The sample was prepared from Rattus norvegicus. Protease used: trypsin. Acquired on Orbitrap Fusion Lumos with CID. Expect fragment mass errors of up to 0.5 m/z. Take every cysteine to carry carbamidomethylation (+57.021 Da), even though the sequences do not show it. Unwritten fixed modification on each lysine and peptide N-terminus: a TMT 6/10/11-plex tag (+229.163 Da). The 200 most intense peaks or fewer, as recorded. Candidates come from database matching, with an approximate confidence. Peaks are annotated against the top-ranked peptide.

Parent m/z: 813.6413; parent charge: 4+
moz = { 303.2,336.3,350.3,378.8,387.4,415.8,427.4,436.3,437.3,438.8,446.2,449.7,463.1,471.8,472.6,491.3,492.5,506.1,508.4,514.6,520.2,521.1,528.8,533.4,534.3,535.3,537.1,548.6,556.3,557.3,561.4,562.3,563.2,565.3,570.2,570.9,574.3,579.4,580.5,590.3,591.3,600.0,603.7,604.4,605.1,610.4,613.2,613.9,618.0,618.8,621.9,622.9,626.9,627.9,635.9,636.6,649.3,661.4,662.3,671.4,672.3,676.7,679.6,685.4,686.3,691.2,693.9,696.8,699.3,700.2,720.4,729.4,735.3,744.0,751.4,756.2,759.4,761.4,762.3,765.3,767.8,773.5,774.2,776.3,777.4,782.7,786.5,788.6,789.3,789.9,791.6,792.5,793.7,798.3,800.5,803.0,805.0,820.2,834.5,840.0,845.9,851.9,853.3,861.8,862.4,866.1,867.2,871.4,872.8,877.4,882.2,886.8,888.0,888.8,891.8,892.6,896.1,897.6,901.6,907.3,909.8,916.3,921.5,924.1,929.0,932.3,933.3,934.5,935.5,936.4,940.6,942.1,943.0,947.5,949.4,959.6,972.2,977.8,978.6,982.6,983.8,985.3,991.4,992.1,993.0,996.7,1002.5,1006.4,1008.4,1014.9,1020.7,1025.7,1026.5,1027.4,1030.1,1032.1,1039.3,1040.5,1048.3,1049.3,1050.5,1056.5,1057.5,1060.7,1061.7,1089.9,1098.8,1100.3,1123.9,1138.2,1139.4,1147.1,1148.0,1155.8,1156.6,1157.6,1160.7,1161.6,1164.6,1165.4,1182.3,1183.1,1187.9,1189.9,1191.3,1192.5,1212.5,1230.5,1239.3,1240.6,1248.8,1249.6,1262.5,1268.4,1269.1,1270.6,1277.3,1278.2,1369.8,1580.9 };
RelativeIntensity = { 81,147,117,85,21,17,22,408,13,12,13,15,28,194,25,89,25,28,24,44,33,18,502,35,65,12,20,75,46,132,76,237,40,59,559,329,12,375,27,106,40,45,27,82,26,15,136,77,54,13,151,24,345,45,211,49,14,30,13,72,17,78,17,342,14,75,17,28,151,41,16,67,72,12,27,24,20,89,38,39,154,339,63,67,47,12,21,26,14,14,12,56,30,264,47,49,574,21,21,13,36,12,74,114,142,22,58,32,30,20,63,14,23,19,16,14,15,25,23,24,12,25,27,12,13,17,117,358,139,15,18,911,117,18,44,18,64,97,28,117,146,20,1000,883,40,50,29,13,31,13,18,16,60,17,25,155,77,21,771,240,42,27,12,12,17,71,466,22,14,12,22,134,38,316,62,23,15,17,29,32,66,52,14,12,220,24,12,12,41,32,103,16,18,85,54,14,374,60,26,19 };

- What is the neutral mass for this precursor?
  Subtract 1.00728 from the m/z and multiply the result by 4: 3250.536 Da.

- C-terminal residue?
  R, arginine.

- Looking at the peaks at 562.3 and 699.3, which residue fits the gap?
  The match is histidine (H): gap 137.0, residue mass 137.1.

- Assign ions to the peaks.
  303.2 (y2); 350.3 (b4^2); 378.8 (b5^2); 436.3 (b6^2); 471.8 (b7^2); 491.3 (b2); 528.8 (b8^2); 534.3 (a3); 562.3 (b3); 563.2 (b3 M+1); 579.4 (b9^2); 590.3 (y5); 591.3 (y5 M+1); 635.9 (b10^2); 685.4 (b11^2); 699.3 (b4); 700.2 (b4 M+1); 761.4 (y11^2); 773.5 (b17^3); 776.3 (y6); 805.0 (y12^2); 861.8 (y13^2); 871.4 (b6); 877.4 (y7); 933.3 (y14-17^2 or y14-18^2); 934.5 (y8); 935.5 (y8 M+1); 942.1 (y14^2); 982.6 (y15-18^2); 983.8 (b23^3); 991.4 (y15^2); 1048.3 (y16^2); 1056.5 (b8); 1057.5 (b8 M+1); 1098.8 (y17^2); 1155.8 (y18^2); 1164.6 (y10); 1191.3 (y19^2); 1248.8 (y20^2); 1277.3 (y21^2)

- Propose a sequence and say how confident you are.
  FNAHGDANTIVCNSKDDGTWGTEQR (almost certain)

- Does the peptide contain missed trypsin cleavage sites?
  1, located after K15.